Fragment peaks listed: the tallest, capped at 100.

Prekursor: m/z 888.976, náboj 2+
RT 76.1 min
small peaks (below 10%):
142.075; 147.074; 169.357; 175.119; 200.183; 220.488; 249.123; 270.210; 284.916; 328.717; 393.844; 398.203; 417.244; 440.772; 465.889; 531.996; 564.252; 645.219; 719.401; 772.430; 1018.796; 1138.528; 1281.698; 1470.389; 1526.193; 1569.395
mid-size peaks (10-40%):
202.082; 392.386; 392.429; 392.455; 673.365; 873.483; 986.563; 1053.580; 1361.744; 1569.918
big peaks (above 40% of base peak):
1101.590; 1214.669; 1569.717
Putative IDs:
- SNLTFLDLTVQQIER	99%
Modified residues: none; Molecular formula: C78H129N21O26; Calculated monoisotopic mass: 1775.9418 Da; Matched intensity: 45%; Bonds covered: 10 of 14; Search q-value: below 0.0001; Protein match: UTP--glucose-1-phosphate uridylyltransferase (A0A3Q0KM39); Protein positions: 125-139; Precursor neutral mass: 1775.937 Da
Assigned peaks:
175.119: y1
417.244: y3
673.365: y5
772.430: y6
873.483: y7
986.563: y8
1101.590: y9
1214.669: y10
1361.744: y11
202.082: b2
398.203: b4-H2O
249.123: TF internal

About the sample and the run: The sample material stems from Schistosoma mansoni. Digestion was done with trypsin. Acquired on Q Exactive HF.